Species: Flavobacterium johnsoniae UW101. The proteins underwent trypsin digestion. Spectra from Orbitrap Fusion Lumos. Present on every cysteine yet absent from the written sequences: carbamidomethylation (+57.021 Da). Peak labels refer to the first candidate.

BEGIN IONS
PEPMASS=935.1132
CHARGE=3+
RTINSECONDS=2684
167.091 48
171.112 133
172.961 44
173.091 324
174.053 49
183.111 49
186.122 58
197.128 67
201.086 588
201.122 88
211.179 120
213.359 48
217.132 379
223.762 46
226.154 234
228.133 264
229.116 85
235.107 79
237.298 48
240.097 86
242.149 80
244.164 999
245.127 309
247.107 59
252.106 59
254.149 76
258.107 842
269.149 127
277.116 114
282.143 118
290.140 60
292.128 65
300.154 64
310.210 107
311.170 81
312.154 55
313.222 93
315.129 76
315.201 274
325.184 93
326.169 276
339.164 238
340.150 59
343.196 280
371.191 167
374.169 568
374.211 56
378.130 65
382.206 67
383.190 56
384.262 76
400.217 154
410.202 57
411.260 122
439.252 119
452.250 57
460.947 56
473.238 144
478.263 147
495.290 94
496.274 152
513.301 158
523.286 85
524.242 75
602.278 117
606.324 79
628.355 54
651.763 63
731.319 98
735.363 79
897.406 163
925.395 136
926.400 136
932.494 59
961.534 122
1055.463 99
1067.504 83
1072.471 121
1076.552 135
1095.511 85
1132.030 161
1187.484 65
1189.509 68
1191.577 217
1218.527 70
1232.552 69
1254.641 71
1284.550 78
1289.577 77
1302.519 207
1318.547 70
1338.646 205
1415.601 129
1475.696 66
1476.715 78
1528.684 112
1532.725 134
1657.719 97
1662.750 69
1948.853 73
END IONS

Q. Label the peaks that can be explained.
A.
244.164	y2 +PK
315.201	y3 +A
478.263	y4 +Y
606.324	y5 +Q
735.363	y6 +E
961.534	y8 +IL
1076.552	y9 +D
1191.577	y10 +D
1338.646	y11 +F
1475.696	y12 +H
1532.725	y13 +G
1132.030	y19^2
201.086	b2 +AE
258.107	b3 +G
371.191	b4 +I
226.154	y2-H2O
240.097	b3-H2O
410.202	b5-H2O
523.286	b6-H2O
173.091	a2
343.196	a4
228.133	int GIG
282.143	int EGI-H2O
300.154	int EGI
374.169	int PFE
378.130	int FDD
473.238	int PFEV
602.278	int PFEVE
731.319	int PFEVEE

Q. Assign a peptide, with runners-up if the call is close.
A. AEGIGLPFEVEEGHFDDILEQYAPK - confident

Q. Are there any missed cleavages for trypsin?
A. No missed cleavages.